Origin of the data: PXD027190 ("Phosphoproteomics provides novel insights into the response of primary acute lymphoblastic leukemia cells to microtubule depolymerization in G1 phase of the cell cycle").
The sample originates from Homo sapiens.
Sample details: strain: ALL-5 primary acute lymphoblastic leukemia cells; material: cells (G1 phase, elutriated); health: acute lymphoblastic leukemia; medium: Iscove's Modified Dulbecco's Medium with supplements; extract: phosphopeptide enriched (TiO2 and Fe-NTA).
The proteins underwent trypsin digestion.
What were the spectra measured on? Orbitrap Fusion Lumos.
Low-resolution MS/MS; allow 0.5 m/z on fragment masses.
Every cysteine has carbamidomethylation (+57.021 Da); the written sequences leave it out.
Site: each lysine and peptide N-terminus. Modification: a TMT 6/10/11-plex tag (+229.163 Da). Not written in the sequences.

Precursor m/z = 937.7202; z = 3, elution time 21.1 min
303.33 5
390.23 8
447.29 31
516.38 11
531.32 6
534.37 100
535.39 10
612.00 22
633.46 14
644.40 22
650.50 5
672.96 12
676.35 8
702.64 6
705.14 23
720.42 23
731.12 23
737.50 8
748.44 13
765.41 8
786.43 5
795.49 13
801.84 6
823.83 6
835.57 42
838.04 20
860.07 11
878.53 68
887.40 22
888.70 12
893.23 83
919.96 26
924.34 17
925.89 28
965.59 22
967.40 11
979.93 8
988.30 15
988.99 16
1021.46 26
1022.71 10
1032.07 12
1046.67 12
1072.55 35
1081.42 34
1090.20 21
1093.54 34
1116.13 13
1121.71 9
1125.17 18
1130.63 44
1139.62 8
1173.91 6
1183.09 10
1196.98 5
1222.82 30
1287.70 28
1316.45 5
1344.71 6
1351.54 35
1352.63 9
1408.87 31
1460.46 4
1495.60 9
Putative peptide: GTM[+15.9949]DDISQEEGSS[+79.9663]QGEDSVSGSQR
Est. probability: 0.95
Calculated mass: 2810.1389 Da
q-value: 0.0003
Neutral mass: 2810.139 Da
Order not fixed by the main ion series: G1-D4, S13-Q14, G15-E16, Q23-R24
Annotation:
303.33 y2
390.23 y3
447.29 y4
516.38 y5-H2O
534.37 y5
612.00 b9^2
633.46 y6
705.14 b11^2
720.42 y7
731.12 y14^2
737.50 a5
748.44 b12^2
765.41 b5
786.43 y15-H2O^2
795.49 y15^2
835.57 y8
860.07 y16^2
878.53 b6
924.34 y17^2 or b15^2
965.59 b7
967.40 y18^2
979.93 b16-H2O^2
988.99 b16^2
1021.46 y10
1046.67 b17^2
1072.55 y20-H2O^2
1081.42 y20^2
1090.20 b18^2 or y21-H3PO4^2
1093.54 b8
1173.91 b20-H2O^2
1183.09 b20^2
1222.82 b9
1316.45 y12
1351.54 b10
1352.63 b10 13C
1408.87 b11
1460.46 y14
1495.60 b12